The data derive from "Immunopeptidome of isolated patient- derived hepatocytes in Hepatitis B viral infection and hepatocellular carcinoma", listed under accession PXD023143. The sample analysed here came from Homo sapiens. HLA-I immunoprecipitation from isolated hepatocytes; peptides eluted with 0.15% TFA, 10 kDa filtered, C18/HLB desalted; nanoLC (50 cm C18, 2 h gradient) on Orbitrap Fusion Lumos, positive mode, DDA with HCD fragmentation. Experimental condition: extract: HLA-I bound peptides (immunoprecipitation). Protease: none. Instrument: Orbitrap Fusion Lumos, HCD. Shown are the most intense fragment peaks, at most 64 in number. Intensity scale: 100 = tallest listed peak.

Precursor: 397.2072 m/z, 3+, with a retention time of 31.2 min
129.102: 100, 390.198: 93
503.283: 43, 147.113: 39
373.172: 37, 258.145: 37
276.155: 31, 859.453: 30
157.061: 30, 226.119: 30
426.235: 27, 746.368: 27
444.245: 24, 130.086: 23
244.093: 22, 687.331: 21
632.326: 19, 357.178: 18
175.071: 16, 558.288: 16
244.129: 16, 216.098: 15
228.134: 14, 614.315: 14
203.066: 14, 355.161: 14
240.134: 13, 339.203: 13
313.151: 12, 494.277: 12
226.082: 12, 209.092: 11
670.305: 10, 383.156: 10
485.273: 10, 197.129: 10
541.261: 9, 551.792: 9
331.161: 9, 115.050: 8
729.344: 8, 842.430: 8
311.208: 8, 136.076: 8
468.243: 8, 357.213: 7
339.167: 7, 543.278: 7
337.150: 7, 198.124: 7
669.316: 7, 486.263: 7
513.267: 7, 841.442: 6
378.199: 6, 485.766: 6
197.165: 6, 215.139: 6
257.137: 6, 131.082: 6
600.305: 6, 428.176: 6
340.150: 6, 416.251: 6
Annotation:
147.113 → y1
276.155 → y2
390.198 → y3
503.283 → y4
632.326 → y5
746.368 → y6
859.453 → y7
494.277 → y8++
551.792 → y9++
203.066 → b2
331.161 → b3
444.245 → b4
558.288 → b5
687.331 → b6
129.102 → y1-H2O
130.086 → y1-NH3
258.145 → y2-H2O
373.172 → y3-NH3
485.273 → y4-H2O
614.315 → y5-H2O
729.344 → y6-NH3
841.442 → y7-H2O
842.430 → y7-NH3
485.766 → y8-NH3++
543.278 → y9-NH3++
313.151 → b3-H2O
426.235 → b4-H2O
541.261 → b5-NH3
669.316 → b6-H2O
670.305 → b6-NH3
175.071 → a2
416.251 → a4
216.098 → int. NE-CO
226.082 → int. NE-H2O
228.134 → int. LN
244.093 → int. NE
244.129 → int. DK
339.167 → int. LNE-H2O
357.178 → int. LNE
357.213 → int. DKL
486.263 → y8-NH3++ M+1
Sequence: SDKLNEINEK
Confidence: 99%
Chemical formula: C49H84N14O20 | Calculated mass: 1188.5986 Da | Intensity explained: 79% | Backbone bonds with an ion: 9 of 9 | Organism: Homo sapiens | Precursor neutral mass: 1188.600 Da | Stretches of unproven order: none